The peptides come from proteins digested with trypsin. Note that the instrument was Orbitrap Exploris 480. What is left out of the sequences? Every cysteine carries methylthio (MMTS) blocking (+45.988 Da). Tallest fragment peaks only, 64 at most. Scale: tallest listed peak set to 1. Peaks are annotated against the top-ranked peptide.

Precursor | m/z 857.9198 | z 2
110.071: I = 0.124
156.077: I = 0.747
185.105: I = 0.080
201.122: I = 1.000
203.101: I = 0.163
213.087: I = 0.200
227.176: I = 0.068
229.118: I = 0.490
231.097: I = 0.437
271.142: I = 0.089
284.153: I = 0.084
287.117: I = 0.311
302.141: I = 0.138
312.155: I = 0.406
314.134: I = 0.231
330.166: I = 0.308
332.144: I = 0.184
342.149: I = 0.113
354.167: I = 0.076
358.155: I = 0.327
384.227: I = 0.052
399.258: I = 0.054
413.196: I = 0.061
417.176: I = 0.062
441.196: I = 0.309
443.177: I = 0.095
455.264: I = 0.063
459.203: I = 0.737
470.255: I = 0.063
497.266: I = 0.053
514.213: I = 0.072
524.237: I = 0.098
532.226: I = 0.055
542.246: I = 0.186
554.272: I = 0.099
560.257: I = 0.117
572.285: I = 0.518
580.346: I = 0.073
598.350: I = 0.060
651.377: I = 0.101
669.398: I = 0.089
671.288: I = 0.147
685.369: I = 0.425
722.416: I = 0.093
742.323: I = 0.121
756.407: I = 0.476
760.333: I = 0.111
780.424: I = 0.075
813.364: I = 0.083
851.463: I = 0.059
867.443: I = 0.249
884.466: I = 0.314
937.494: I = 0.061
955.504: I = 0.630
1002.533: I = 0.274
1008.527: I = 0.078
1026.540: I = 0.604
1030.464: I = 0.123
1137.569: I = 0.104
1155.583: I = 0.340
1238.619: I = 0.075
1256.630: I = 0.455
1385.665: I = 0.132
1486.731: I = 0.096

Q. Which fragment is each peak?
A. 110.071 [immonium H], 156.077 [y(1)], 201.122 [a(2)], 203.101 [int TE-28], 213.087 [int TE-18], 227.176 [int LL], 229.118 [b(2)], 231.097 [int TE], 271.142 [int AAQ], 287.117 [y(2)], 312.155 [b(3)-18], 314.134 [int TET-18], 330.166 [b(3)], 332.144 [int TET], 358.155 [y(3)], 384.227 [int AQAL], 399.258 [int ALLT], 441.196 [b(4)-18], 542.246 [b(5)-18], 554.272 [y(5)-18], 560.257 [b(5)], 572.285 [y(5)], 671.288 [b(6)-18], 685.369 [y(6)], 742.323 [b(7)-18], 756.407 [y(7)], 760.333 [b(7)], 813.364 [b(8)-18], 867.443 [y(8)-17], 884.466 [y(8)], 937.494 [y(9)-18], 955.504 [y(9)], 1008.527 [y(10)-18], 1026.540 [y(10)], 1030.464 [b(10)], 1137.569 [y(11)-18], 1155.583 [y(11)], 1238.619 [b(12)-18], 1256.630 [b(12)], 1385.665 [y(13)], 1486.731 [y(14)]

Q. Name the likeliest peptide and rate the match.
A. DITETEAAQALLTAMH
Confidence: almost certain
Competing matches: none